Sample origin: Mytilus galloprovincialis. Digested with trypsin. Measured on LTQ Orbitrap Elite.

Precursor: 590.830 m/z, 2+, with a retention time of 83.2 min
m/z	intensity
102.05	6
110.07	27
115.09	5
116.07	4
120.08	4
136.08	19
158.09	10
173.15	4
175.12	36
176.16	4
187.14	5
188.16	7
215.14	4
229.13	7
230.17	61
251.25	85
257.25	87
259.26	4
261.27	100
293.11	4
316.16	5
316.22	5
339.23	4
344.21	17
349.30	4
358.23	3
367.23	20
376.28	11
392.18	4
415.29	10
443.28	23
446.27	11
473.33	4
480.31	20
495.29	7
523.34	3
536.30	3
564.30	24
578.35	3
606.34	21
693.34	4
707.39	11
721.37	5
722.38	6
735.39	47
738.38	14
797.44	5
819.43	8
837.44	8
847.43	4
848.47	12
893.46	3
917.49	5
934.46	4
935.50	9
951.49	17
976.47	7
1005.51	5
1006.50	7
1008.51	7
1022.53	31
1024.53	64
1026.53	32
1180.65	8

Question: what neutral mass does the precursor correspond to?
Neutral mass = 2 × (m/z − 1.00728) = 1179.645 Da.

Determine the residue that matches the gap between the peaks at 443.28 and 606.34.
With a residue mass of 163.06, tyrosine (Y) matches the gap of 163.06.

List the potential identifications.
[TMT6plex]-NVYELSAR [confident]

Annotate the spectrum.
175.12 -> y1; 446.27 -> y4; 738.38 -> y6; 837.44 -> y7; 344.21 -> b1; 443.28 -> b2; 606.34 -> b3; 735.39 -> b4; 848.47 -> b5; 935.50 -> b6; 158.09 -> y1-NH3; 229.13 -> y2-NH3; 316.16 -> y3-NH3; 819.43 -> y7-H2O; 917.49 -> b6-H2O; 316.22 -> a1; 415.29 -> a2; 578.35 -> a3; 707.39 -> a4; 1180.65 -> prec; 392.18 -> int(VYE); 102.05 -> imm. E; 136.08 -> imm. Y; 230.17 -> cleaved tag

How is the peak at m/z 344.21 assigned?
For m/z 344.21, the assignment is b1: the first residue (N), charge 1+.